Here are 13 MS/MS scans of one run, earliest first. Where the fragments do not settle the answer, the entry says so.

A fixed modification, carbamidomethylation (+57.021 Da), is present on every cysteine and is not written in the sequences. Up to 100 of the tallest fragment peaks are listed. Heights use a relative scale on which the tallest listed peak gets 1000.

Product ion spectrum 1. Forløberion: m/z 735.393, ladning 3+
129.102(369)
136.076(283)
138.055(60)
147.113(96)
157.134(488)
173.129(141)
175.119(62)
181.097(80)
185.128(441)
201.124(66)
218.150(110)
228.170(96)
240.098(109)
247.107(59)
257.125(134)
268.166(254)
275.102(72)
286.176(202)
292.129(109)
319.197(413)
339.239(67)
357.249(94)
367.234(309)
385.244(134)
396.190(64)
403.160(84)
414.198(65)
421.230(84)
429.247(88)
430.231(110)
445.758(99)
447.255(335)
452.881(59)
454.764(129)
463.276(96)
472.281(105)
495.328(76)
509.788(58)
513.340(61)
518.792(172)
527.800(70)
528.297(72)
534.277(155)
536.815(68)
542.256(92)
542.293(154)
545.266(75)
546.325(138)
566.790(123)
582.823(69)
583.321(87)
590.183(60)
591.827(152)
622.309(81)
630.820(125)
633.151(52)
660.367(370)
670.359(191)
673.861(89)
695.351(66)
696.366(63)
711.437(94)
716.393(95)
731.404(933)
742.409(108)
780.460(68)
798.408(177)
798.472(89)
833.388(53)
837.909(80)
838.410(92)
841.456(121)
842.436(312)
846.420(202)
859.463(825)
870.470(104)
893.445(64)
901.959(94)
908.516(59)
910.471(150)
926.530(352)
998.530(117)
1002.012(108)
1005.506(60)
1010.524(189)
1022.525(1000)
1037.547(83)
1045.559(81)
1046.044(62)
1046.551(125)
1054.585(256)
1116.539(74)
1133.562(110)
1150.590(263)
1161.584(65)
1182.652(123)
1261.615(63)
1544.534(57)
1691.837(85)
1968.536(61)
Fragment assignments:
y1-H2O: 129.102
imm. Y: 136.076
y1: 147.113
a2: 157.134
b2: 185.128
y2-NH3: 201.124
y2: 218.150
int(VK): 228.170
int(QQ): 257.125
b3-H2O: 268.166
b3: 286.176
int(QY): 292.129
y3: 319.197
a4: 357.249
b4-H2O: 367.234
b4: 385.244
int(PTSQ): 414.198
y8-H2O²⁺: 421.230
y4-H2O: 429.247
y8²⁺: 430.231
y4: 447.255
b9-H2O²⁺: 454.764
b5-H2O: 495.328
b5: 513.340
b10-H2O²⁺: 518.792
b10²⁺: 527.800
b10²⁺ iso1: 528.297
int(PTSQQ): 542.256
y5: 546.325
y10-H2O²⁺: 566.790
b11-H2O²⁺: 582.823
b11-H2O²⁺ iso1: 583.321
b11²⁺: 591.827
y11-H2O²⁺: 630.820
y6: 660.367
b7: 711.437
y7: 731.404
b8-H2O: 780.460
b8: 798.472
y15-NH3²⁺: 837.909
y15-NH3²⁺ iso1: 838.410
y8-H2O: 841.456
y8-NH3: 842.436
y15²⁺: 846.420
y8: 859.463
y16-NH3²⁺: 901.959
b9-H2O: 908.516
y16²⁺: 910.471
b9: 926.530
y18-NH3²⁺: 1002.012
y9-NH3: 1005.506
y18²⁺: 1010.524
y9: 1022.525
y19²⁺: 1046.044
y19²⁺ iso1: 1046.551
b10: 1054.585
y10-NH3: 1133.562
y10: 1150.590
b11: 1182.652
y11-NH3: 1261.615
y15: 1691.837
Proposed peptide: LATVKPTSQQQYQANVQTAK
Confidence in the match: 99%
Modifications: none
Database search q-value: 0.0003

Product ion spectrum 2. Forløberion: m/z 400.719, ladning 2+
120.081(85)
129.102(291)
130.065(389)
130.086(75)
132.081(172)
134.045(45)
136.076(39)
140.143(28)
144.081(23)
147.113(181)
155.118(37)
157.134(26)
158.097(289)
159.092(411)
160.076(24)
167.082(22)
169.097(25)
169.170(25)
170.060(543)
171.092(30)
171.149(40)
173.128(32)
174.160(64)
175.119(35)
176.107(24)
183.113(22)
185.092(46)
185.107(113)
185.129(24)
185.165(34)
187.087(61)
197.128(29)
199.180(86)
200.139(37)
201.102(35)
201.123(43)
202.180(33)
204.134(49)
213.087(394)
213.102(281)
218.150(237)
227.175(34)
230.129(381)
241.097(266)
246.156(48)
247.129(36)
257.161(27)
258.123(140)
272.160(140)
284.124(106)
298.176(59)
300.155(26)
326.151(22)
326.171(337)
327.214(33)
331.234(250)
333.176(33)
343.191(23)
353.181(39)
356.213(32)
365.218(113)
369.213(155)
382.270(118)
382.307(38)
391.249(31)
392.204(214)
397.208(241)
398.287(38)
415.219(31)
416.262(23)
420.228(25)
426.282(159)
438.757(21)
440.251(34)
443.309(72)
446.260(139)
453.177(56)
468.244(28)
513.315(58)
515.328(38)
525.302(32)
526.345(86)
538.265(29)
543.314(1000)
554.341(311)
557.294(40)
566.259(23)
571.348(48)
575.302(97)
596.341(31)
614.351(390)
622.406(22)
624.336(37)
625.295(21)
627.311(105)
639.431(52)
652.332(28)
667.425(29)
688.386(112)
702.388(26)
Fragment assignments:
y1-H2O: 129.102
y1-NH3: 130.086
y1: 147.113
imm. W: 159.092
y2-H2O: 200.139
y2-NH3: 201.123
y2: 218.150
a2: 230.129
b2: 258.123
y5²⁺: 272.160
int(APD): 284.124
int(DIA): 300.155
int(PDI): 326.171
y3: 331.234
parent-NH3²⁺: 392.204
int(APDI): 397.208
y4: 446.260
y5-H2O: 525.302
y5: 543.314
y6-H2O: 596.341
y6: 614.351
Proposed peptide: WAPDIAK
Confidence in the match: 99%
Modifications: none
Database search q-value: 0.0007

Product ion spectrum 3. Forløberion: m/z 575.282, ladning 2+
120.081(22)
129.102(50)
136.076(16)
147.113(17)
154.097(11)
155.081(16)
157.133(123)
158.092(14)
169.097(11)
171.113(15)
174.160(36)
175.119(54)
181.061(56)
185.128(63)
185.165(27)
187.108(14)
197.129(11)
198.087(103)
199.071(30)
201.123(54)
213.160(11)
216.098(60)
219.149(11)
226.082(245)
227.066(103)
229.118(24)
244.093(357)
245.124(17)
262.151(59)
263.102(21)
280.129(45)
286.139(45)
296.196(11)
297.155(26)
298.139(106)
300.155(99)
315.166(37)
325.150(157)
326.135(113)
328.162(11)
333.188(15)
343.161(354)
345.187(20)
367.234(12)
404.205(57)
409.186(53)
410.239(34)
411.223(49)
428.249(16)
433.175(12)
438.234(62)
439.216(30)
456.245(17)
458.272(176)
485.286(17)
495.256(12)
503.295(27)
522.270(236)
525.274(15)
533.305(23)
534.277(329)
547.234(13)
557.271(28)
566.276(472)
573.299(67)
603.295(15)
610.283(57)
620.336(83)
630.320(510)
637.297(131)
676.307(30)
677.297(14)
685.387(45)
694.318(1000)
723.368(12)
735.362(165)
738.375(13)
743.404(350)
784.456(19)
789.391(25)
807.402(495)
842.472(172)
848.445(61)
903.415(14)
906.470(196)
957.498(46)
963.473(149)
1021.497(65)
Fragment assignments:
y1-NH3: 158.092
int(LG): 171.113
y1: 175.119
int(VL-CO): 185.165
int(DL-CO): 201.123
int(VL): 213.160
a2: 216.098
b2-H2O: 226.082
b2-NH3: 227.066
int(DL): 229.118
b2: 244.093
y2-NH3: 245.124
y2: 262.151
int(LGD): 286.139
a3: 315.166
b3-H2O: 325.150
b3-NH3: 326.135
b3: 343.161
y3-CH4SO: 345.187
y7²⁺: 404.205
y3: 409.186
a4: 428.249
int(GDLM(ox)): 433.175
b4-H2O: 438.234
b4-NH3: 439.216
b4: 456.245
y4-CH4SO: 458.272
b5-H2O: 495.256
y4: 522.270
parent-H2O²⁺: 566.276
y5-CH4SO: 573.299
b6-H2O: 610.283
y6-CH4SO: 630.320
y5: 637.297
y6-H2O: 676.307
y6-NH3: 677.297
y6: 694.318
b7-H2O: 723.368
y7-CH4SO: 743.404
y7-H2O: 789.391
y7: 807.402
y8-CH4SO: 842.472
y8: 906.470
y9-CH4SO: 957.498
y9: 1021.497
Proposed peptide: QDVLGDLM(ox)SR
Confidence in the match: 99%
Modifications: oxidation on M8
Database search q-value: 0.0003

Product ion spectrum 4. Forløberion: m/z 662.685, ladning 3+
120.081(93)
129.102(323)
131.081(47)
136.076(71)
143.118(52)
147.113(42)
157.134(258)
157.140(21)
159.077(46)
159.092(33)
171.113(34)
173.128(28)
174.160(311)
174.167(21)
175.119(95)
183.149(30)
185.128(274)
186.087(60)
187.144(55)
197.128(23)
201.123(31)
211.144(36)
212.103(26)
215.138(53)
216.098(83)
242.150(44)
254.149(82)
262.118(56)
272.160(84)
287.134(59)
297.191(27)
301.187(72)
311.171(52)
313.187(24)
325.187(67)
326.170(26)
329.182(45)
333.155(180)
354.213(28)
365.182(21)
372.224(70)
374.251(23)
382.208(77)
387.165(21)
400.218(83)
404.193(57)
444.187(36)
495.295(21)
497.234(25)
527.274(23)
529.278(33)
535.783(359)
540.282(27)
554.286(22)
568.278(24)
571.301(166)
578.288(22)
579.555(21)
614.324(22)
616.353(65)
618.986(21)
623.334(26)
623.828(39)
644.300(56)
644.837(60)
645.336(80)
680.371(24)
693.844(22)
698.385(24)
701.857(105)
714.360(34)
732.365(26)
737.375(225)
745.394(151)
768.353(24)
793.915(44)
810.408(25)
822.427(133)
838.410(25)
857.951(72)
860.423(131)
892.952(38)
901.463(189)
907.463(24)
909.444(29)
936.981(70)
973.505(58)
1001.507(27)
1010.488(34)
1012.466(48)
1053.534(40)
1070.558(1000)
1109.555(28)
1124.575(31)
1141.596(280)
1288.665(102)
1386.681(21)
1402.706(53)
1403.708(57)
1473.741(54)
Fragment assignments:
imm. F: 120.081
int(AS-CO): 131.081
int(GI-CO): 143.118
a2: 157.134
int(AS): 159.077
int(GI): 171.113
y1: 175.119
int(PL-CO): 183.149
b2: 185.128
int(AN): 186.087
int(PL): 211.144
int(SAG): 216.098
int(AGI): 242.150
b3-H2O: 254.149
int(NF): 262.118
b3: 272.160
int(ASAG): 287.134
int(AGIA): 313.187
b4-H2O: 325.187
int(PLD): 326.170
int(SAGI): 329.182
int(ANF): 333.155
a5: 372.224
y3: 374.251
b5-H2O: 382.208
b5: 400.218
int(ANFA): 404.193
b6-H2O: 495.295
y9-NH3²⁺: 527.274
y9²⁺: 535.783
y10²⁺: 571.301
y5: 616.353
y11²⁺: 644.837
y11²⁺ iso1: 645.336
b8-H2O: 680.371
b8: 698.385
y12²⁺: 701.857
y13²⁺: 737.375
y6: 745.394
y14²⁺: 793.915
y15²⁺: 822.427
y16²⁺: 857.951
y7: 860.423
y17-NH3²⁺: 892.952
y17²⁺: 901.463
y18²⁺: 936.981
y8: 973.505
y9-NH3: 1053.534
y9: 1070.558
y10-NH3: 1124.575
y10: 1141.596
y11: 1288.665
y12: 1402.706
y12 iso1: 1403.708
y13: 1473.741
Proposed peptide: IASAGIANFAPLDEQNAKR
Confidence in the match: 99%
Modifications: none
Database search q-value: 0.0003
Likely co-fragmented peptide: TLVTANLTGDYR (2+, m/z 662.35): b2 215.138, y7 838.410, y8 909.444, y9 1010.488, y10 1109.555

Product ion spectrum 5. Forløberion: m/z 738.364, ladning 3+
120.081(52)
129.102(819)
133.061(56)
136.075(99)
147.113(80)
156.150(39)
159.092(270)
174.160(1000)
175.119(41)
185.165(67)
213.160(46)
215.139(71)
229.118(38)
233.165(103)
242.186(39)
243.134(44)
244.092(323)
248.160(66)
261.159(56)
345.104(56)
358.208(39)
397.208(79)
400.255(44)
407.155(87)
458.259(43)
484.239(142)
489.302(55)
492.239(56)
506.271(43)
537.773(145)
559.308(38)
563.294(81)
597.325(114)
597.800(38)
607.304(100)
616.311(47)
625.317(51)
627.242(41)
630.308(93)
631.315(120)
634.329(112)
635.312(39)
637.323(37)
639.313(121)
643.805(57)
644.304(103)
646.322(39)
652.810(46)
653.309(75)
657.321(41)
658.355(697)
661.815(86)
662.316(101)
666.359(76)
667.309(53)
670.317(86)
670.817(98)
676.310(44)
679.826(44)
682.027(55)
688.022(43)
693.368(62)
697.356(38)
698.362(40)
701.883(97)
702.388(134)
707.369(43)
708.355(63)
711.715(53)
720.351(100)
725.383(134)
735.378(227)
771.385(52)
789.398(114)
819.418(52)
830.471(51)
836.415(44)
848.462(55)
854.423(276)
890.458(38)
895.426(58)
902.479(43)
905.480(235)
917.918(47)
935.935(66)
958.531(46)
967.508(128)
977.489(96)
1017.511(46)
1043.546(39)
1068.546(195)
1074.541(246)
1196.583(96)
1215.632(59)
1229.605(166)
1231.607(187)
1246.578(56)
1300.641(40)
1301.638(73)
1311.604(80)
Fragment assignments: none
Proposed peptide: not identified
A peptide near this m/z would explain some peaks: SKELTTEIDNNIEQISSYK (3+, m/z 738.04): y1 147.113, y3 397.208, b4 458.259, y4 484.239, b5 559.308, y5 597.325, y6 725.383, b7 789.398, y7 854.423, b8 902.479, y8 967.508, b9 1017.511

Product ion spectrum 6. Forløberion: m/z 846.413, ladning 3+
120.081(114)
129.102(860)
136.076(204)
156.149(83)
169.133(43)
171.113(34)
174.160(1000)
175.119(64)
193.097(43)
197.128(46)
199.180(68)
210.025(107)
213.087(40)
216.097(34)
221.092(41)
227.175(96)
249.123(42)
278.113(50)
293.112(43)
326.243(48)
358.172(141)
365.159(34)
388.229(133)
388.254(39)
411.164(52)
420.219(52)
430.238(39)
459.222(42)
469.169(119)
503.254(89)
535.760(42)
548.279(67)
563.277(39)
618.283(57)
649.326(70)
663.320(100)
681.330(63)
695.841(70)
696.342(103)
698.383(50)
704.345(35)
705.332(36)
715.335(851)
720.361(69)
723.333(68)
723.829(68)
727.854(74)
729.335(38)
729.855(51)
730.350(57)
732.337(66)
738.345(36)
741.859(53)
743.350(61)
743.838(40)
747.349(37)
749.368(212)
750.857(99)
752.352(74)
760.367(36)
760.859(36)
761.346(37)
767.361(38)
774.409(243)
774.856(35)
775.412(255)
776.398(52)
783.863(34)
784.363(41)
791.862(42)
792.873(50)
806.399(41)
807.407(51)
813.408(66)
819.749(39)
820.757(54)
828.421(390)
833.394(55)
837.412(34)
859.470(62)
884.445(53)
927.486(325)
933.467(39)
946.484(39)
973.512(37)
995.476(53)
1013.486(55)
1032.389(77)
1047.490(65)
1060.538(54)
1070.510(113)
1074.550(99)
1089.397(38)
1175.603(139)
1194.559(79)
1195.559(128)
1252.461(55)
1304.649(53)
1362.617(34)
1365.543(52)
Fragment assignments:
imm. F: 120.081
imm. Y: 136.076
y1: 175.119
y7²⁺: 358.172
y4: 388.229
y5: 503.254
b11²⁺: 535.760
y6: 618.283
b7: 698.383
y7: 715.335
b14-H2O²⁺: 723.333
b14-NH3²⁺: 723.829
b14²⁺: 732.337
b8: 813.408
y8: 828.421
b9: 884.445
y9: 927.486
b10-H2O: 995.476
b10: 1013.486
b11: 1070.510
y10: 1074.550
y11: 1175.603
y12: 1304.649
b13: 1362.617
Proposed peptide: GALKQEADAEGYETFVIPDDVGGR
Confidence in the match: 99%
Modifications: none
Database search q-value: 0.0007

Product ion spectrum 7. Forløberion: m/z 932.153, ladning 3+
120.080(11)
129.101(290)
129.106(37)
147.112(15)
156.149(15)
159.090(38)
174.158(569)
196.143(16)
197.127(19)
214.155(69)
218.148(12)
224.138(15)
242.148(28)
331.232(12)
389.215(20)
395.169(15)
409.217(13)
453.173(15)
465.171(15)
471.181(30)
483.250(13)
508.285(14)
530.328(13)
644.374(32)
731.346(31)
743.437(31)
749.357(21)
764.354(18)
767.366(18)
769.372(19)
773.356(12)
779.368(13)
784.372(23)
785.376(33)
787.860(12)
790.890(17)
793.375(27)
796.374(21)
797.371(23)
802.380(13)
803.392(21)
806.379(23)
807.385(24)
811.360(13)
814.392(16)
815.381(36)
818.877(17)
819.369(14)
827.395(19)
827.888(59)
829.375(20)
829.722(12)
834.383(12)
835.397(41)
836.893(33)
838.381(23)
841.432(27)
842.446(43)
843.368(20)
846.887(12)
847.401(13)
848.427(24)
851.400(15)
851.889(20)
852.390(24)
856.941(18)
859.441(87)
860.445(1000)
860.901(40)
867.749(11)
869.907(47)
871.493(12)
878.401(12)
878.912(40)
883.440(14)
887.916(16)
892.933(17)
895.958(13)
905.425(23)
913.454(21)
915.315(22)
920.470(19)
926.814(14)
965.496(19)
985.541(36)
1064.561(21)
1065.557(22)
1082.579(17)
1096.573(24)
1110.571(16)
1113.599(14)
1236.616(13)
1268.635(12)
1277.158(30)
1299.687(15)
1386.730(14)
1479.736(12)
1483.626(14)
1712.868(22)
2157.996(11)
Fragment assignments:
imm. F: 120.080
y1-H2O: 129.101
y1: 147.112
imm. W: 159.090
a2: 214.155
y2: 218.148
b2-H2O: 224.138
b2: 242.148
y3: 331.232
b3: 389.215
b8-H2O²⁺: 483.250
y5: 530.328
y6: 644.374
y7: 743.437
b14²⁺: 841.432
y15-NH3²⁺: 848.427
y15²⁺: 856.941
y8: 871.493
b8-H2O: 965.496
y9: 985.541
b9-H2O: 1064.561
b9-NH3: 1065.557
b9: 1082.579
y10-NH3: 1096.573
y20²⁺: 1110.571
y10: 1113.599
y22-NH3²⁺: 1268.635
y22²⁺: 1277.158
y11: 1299.687
y12: 1386.730
y15: 1712.868
Proposed peptide: QIFWVTAHVPTQSWQNQVNAQIAK
Confidence in the match: 99%
Modifications: none
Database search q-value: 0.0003

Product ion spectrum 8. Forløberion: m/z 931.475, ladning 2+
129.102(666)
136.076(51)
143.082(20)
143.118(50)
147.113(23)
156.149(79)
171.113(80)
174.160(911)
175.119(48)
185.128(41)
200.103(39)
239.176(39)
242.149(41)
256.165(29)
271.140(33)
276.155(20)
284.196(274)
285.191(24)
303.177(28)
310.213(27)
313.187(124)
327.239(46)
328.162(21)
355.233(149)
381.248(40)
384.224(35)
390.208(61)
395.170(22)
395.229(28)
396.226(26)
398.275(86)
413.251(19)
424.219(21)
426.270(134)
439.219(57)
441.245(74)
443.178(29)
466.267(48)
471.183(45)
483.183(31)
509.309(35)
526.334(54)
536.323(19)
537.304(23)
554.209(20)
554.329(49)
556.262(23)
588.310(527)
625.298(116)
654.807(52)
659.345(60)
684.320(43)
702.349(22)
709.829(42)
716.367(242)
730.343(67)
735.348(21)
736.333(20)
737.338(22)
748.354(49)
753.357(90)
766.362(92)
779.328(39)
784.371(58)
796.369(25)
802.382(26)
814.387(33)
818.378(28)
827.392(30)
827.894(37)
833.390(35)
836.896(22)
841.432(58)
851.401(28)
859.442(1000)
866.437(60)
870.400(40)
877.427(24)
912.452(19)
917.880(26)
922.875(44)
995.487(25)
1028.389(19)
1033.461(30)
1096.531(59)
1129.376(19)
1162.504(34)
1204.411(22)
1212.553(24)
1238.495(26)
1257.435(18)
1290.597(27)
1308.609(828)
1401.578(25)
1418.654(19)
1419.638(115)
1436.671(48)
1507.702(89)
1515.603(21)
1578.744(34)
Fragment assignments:
y1-H2O: 129.102
imm. Y: 136.076
a2: 143.118
y1: 147.113
b2: 171.113
int(LAA): 256.165
int(AAQ): 271.140
y2: 276.155
b3: 284.196
a4: 327.239
b4: 355.233
int(LAAQ): 384.224
a5: 398.275
b5: 426.270
y3: 439.219
int(PDTE): 443.178
a6: 526.334
b6-H2O: 536.323
b6-NH3: 537.304
b6: 554.329
int(PDTEI): 556.262
y4: 625.298
y10²⁺: 654.807
int(PDTEIQ): 684.320
y11-H2O²⁺: 709.829
y5-H2O: 735.348
y5-NH3: 736.333
y5: 753.357
y6: 866.437
y7: 995.487
y8: 1096.531
y10-H2O: 1290.597
y10: 1308.609
y11-H2O: 1418.654
y11-NH3: 1419.638
y11: 1436.671
y12: 1507.702
y13: 1578.744
Proposed peptide: GILAAQPDTEIQWYEK
Confidence in the match: 90%
Modifications: none
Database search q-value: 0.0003

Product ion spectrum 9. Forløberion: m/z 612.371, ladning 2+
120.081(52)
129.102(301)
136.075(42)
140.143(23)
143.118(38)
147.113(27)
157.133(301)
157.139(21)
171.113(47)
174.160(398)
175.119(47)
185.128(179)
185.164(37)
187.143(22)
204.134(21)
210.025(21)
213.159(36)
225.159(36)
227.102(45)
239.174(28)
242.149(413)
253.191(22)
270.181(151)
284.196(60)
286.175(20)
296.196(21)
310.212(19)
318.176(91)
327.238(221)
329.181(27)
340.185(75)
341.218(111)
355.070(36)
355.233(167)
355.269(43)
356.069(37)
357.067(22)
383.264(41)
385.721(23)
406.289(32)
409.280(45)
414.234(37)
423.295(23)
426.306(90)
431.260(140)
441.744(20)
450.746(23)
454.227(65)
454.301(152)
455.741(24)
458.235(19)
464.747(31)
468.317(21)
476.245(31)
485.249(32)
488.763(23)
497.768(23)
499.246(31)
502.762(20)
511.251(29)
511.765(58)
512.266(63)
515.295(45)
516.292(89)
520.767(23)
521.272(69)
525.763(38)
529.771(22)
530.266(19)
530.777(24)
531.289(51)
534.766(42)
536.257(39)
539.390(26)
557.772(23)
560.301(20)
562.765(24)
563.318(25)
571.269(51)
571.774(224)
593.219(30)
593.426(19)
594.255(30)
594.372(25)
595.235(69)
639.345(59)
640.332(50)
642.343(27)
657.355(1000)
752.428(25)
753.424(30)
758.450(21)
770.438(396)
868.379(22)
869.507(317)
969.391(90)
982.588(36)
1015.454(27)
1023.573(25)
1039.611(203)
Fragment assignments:
y1-H2O: 129.102
int(LG-CO): 143.118
y1: 147.113
a2: 157.133
int(LG): 171.113
b2: 185.128
int(LV-CO): 185.164
y2: 204.134
int(LV): 213.159
int(PE): 227.102
b3: 242.149
int(GLV): 270.181
int(LGL): 284.196
int(VIP): 310.212
y3: 318.176
a4: 327.238
y6²⁺: 329.181
int(IPE): 340.185
b4: 355.233
int(LGLV): 383.264
y7²⁺: 385.721
y4-NH3: 414.234
int(LVIP): 423.295
a5: 426.306
y4: 431.260
int(PELN): 454.227
b5: 454.301
int(PELNG): 511.251
y5: 560.301
y6-H2O: 639.345
y6-NH3: 640.332
y6: 657.355
y7-H2O: 752.428
y7: 770.438
y8: 869.507
y9: 982.588
y10: 1039.611
Proposed peptide: ALGLVIPELNGK
Confidence in the match: 80%
Lower-ranked matches: AIGLVIPELNGK [15%]

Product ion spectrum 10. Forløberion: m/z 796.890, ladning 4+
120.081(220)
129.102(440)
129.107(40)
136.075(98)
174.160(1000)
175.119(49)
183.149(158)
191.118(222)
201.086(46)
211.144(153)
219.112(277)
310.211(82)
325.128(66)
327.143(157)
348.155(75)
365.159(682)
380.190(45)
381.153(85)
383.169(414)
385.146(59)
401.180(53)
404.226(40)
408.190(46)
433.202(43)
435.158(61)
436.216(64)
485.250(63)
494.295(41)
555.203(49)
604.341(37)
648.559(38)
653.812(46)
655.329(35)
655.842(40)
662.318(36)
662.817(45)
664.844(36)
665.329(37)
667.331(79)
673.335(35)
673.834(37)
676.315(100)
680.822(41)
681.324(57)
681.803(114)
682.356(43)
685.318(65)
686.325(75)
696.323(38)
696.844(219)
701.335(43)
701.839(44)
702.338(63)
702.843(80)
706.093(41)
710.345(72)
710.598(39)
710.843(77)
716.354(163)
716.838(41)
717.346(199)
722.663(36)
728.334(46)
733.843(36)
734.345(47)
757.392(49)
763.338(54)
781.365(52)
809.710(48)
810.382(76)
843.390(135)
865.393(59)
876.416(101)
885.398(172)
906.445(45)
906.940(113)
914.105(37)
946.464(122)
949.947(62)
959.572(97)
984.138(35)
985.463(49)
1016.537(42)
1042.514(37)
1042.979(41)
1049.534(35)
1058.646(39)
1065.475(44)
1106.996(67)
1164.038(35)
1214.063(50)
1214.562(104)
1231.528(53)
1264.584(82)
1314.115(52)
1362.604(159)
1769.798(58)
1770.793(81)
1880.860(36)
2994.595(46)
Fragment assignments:
imm. F: 120.081
imm. Y: 136.075
y1: 175.119
a2: 191.118
b2: 219.112
int(PIV): 310.211
b3: 348.155
int(HQD): 381.153
int(PFY): 408.190
y6²⁺: 433.202
y3: 485.250
y11²⁺: 681.803
y5: 728.334
y12²⁺: 763.338
y20³⁺: 809.710
y21³⁺: 843.390
y6: 865.393
y22³⁺: 876.416
y14²⁺: 885.398
y23³⁺: 914.105
y24³⁺: 946.464
y8: 1065.475
y18²⁺: 1106.996
y20²⁺: 1214.063
y20²⁺ iso1: 1214.562
y21²⁺: 1264.584
y22²⁺: 1314.115
y11: 1362.604
y14: 1769.798
y14 iso1: 1770.793
y15-NH3: 1880.860
Proposed peptide: FAEPIVTTIEDAKPFYPAEAEHQDFYR
Confidence in the match: 99%
Modifications: none
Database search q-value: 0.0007

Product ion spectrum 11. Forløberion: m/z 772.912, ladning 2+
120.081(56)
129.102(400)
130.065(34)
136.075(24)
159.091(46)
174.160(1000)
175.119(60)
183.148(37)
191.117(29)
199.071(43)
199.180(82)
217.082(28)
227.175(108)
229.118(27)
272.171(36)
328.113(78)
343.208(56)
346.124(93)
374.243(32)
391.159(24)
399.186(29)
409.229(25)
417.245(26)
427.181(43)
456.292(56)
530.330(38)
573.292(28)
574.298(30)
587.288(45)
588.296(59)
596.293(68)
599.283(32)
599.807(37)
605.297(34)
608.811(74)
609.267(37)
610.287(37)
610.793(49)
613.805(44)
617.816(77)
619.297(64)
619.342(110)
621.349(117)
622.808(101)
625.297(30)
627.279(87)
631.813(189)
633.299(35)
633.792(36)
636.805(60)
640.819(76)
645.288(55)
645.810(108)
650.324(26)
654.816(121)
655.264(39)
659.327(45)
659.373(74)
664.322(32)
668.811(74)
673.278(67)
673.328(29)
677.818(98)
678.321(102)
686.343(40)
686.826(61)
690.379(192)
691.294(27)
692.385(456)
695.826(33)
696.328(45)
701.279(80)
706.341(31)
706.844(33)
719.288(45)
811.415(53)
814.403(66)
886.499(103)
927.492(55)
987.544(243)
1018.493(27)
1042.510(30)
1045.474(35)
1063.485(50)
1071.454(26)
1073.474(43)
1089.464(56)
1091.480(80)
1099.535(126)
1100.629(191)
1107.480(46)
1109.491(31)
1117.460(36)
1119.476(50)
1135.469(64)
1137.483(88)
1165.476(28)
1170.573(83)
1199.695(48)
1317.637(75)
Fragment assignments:
y1: 175.119
b2-H2O: 199.071
b2: 217.082
b3-H2O: 328.113
b3: 346.124
y3: 417.245
b4-H2O: 427.181
y4: 530.330
b6: 659.327
y5: 659.373
y7: 886.499
y8: 987.544
y9: 1100.629
y10: 1199.695
Proposed peptide: ESEVLTNLEILER
Confidence in the match: 90%
Modifications: none
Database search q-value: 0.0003

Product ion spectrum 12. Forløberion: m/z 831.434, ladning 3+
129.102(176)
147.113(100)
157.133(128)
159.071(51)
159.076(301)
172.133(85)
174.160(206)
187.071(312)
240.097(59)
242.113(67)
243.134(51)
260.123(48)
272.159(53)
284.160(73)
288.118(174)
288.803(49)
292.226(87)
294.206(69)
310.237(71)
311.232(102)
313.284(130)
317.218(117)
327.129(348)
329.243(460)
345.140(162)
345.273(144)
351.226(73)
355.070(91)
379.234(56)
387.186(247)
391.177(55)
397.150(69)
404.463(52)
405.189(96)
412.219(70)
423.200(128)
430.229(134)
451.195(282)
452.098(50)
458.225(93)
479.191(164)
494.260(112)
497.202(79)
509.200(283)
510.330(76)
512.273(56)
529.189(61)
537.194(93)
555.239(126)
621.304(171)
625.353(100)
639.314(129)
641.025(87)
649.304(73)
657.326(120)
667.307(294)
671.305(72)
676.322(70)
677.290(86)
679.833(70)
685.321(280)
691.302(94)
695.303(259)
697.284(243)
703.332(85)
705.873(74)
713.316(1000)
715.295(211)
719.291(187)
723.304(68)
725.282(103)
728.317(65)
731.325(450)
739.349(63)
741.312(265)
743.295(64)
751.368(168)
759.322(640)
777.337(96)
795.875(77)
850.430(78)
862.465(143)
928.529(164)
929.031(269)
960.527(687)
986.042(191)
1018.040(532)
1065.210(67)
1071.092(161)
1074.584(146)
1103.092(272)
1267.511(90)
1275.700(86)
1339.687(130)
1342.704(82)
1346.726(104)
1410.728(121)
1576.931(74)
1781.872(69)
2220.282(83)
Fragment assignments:
y1-H2O: 129.102
y1: 147.113
a2: 159.076
b2: 187.071
a3: 260.123
int(TGI): 272.159
int(PVS): 284.160
b3: 288.118
y3: 317.218
b4-H2O: 327.129
b4: 345.140
int(TGID): 387.186
a5: 430.229
b5: 458.225
int(PVSLI): 510.330
b6-H2O: 555.239
y13²⁺: 705.873
y7: 751.368
y8: 850.430
y16²⁺: 862.465
y18-CH4SO²⁺: 928.529
y18-CH4SO²⁺ iso1: 929.031
y18²⁺: 960.527
y19-CH4SO²⁺: 986.042
y19²⁺: 1018.040
y21-CH4SO²⁺: 1071.092
y20²⁺: 1074.584
y21²⁺: 1103.092
y12-CH4SO: 1275.700
y12: 1339.687
y13-CH4SO: 1346.726
y13: 1410.728
Proposed peptide: DATGIDPVSLIAFDKVVM(ox)TADAVK
Confidence in the match: 99%
Modifications: oxidation on M18
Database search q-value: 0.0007

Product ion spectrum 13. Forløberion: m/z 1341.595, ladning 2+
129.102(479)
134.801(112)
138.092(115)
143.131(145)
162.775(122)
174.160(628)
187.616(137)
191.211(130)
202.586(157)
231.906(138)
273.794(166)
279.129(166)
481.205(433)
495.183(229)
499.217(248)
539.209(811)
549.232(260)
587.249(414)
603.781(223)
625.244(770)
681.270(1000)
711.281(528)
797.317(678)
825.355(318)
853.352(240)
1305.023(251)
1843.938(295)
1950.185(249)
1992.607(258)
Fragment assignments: none
Proposed peptide: no confident match

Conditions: For digestion, trypsin was used. Measurements were performed with Q Exactive HF as the instrument.